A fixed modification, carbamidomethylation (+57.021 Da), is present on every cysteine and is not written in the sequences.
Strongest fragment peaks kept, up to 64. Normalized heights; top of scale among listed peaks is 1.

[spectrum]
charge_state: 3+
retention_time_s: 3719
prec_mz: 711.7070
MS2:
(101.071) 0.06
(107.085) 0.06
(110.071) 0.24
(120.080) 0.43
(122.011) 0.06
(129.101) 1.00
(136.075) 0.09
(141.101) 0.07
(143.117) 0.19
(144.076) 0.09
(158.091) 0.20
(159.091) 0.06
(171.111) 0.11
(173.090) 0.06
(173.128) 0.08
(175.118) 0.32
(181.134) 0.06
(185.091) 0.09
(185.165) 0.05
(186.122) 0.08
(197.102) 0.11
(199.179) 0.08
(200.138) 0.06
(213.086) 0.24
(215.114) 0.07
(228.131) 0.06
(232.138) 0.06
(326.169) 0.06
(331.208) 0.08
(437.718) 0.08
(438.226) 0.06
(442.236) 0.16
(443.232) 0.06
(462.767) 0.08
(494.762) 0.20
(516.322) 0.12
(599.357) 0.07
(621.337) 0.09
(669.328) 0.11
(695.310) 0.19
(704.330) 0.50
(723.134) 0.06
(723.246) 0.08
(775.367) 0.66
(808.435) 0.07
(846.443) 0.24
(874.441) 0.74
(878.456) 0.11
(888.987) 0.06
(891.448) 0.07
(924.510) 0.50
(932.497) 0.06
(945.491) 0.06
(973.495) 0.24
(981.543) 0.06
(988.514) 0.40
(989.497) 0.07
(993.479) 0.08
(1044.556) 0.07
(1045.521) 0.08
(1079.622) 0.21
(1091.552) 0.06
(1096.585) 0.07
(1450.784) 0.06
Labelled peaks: imm. F 120.080, AV-CO internal 143.117, y1-NH3 158.091, AV internal 171.111, AT internal 173.090, y1 175.118, PD-CO internal 185.091, GK internal 186.122, b2-NH3 197.102, PD internal 213.086, y2-NH3 215.114, y2 232.138, PDL internal 326.169, y3 331.208, b8++ 437.718, b4 442.236, y9++ 494.762, y5 516.322, y6-CH4SO 599.357, y12-H2O++ 621.337, b6 704.330, b7 775.367, y16++ 846.443, b8 874.441, b9 973.495, y9 988.514, b10 1044.556
Possible identities:
1. GRLDFDAVVATPDLM[+15.9949]GKVGR	99%
Calculated monoisotopic mass: 2132.1048 Da
Mass error: -2.6 ppm
Matched intensity: 56%
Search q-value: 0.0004
Source protein: Large ribosomal subunit protein uL1 (rplA, P48950)
Position in protein: 107-126
Protein's organism: Streptomyces coelicolor
Observed mass: 2132.099 Da

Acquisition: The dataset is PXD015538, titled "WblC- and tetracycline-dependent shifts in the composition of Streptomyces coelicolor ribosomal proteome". Material from Streptomyces coelicolor A3(2) was analysed. The study tests whether the antibiotic-responsive transcription factor WblC (WhiB7) changes the protein composition of ribosomes during tetracycline stress in Streptomyces coelicolor. 70S ribosome fractions from untreated wild type, tetracycline-treated wild type and tetracycline-treated ΔwblC cells were compared by label-free quantitative proteomics. Sample details: strain: A3(2); material: 70S ribosome fraction; genotype: wblC deletion mutant; treatment: tetracycline; dose: 0.25 µg/ml; time: 2 h. Protease used: trypsin. Spectra from Q Exactive, fragmentation method HCD.